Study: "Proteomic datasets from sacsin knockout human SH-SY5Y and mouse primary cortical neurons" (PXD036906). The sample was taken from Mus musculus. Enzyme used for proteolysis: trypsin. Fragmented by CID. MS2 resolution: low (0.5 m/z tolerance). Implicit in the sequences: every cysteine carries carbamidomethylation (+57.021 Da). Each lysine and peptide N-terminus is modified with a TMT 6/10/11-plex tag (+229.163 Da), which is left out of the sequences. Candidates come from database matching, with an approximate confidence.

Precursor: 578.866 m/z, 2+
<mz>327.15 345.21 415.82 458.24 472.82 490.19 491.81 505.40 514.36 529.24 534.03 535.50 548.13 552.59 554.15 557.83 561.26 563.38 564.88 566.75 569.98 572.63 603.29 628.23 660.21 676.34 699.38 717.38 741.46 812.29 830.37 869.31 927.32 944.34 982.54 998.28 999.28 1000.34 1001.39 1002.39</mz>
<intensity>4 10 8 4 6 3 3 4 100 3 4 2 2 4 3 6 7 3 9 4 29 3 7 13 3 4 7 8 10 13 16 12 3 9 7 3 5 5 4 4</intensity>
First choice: DLGLLQLR 99%
Explained intensity: 31% | Cleavages seen: 6 of 7 | Protein: Tetratricopeptide repeat protein 39B (Ttc39b, Q8BYY4) | Protein positions: 268-275 | Species: Mus musculus
Assignments: 529.24 y4 | 699.38 y6 | 812.29 y7 | 345.21 b1 | 458.24 b2 | 628.23 b4 | 741.46 b5 | 869.31 b6 | 982.54 b7 | 569.98 precursor-18^2